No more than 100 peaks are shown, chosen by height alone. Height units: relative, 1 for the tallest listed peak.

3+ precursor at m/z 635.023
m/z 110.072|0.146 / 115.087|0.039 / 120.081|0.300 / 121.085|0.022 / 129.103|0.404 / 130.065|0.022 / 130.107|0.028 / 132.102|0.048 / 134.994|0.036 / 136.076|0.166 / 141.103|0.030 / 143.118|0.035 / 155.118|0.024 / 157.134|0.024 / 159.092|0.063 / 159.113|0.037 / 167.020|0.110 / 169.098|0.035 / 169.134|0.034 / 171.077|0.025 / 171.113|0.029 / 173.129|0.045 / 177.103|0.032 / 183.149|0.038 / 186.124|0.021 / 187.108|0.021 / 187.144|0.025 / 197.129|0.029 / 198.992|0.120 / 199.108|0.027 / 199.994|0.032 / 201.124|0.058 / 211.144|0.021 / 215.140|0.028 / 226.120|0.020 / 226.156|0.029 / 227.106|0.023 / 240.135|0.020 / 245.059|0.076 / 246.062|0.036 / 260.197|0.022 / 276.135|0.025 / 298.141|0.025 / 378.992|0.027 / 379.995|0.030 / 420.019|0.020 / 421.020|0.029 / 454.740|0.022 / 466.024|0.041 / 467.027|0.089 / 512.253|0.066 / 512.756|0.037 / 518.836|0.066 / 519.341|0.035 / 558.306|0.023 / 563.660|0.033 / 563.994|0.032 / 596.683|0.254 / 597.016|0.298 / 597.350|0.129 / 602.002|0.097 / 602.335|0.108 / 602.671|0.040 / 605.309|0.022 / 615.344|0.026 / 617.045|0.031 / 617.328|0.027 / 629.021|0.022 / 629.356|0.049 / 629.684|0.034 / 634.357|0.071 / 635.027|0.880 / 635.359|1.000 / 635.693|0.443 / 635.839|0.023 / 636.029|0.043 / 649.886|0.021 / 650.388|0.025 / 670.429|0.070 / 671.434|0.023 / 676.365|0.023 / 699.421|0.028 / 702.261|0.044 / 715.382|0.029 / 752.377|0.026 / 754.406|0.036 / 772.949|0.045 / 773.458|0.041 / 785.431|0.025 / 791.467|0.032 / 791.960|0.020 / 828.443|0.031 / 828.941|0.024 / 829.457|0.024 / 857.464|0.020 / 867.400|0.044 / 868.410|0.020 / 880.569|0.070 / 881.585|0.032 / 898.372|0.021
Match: DSRFVFDRPLPVSRLV, 99%
Modifications: none; Molecular formula: C87H139N25O23; Theoretical neutral mass: 1902.0476 Da; Backbone bonds with an ion: 9 of 15; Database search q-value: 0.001; Organism: Homo sapiens; Measured neutral mass: 1902.047 Da; Order not fixed by the main ion series: S2-R3, P9-L10, P11-V12, S13-V16
Annotation:
- imm. F, 120.081
- imm. F M+1, 121.085
- b8 2+, 512.253
- b8 2+ M+1, 512.756
- y9 2+, 518.836
- y9 2+ M+1, 519.341
- y15 3+, 596.683
- y15 3+ M+1, 597.016
- y15 3+ M+2, 597.350
- b5, 605.309
- b10 2+, 617.328
- precursor-H2O 3+, 629.021
- precursor-NH3 3+, 629.356
- precursor-NH3 3+ M+1, 629.684
- precursor 3+, 635.027
- precursor 3+ M+1, 635.359
- precursor 3+ M+2, 635.693
- precursor 3+ M+3, 636.029
- y11 2+, 649.886
- y11 2+ M+1, 650.388
- y6, 670.429
- y6 M+1, 671.434
- y12 2+, 699.421
- b12 2+, 715.382
- b6, 752.377
- y13 2+, 772.949
- y13 2+ M+1, 773.458
- b14-NH3 2+, 828.443
- b14-NH3 2+ M+1, 828.941
- b7, 867.400
- b7 M+1, 868.410
- y8, 880.569

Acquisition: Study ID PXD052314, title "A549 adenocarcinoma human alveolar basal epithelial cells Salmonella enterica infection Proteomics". The study covers Escherichia coli and Homo sapiens. The sample: strain: A549; material: cells. The peptides under study were measured in the absence of a protease digestion step. Instrument: Orbitrap Exploris 480 (fragmentation by HCD).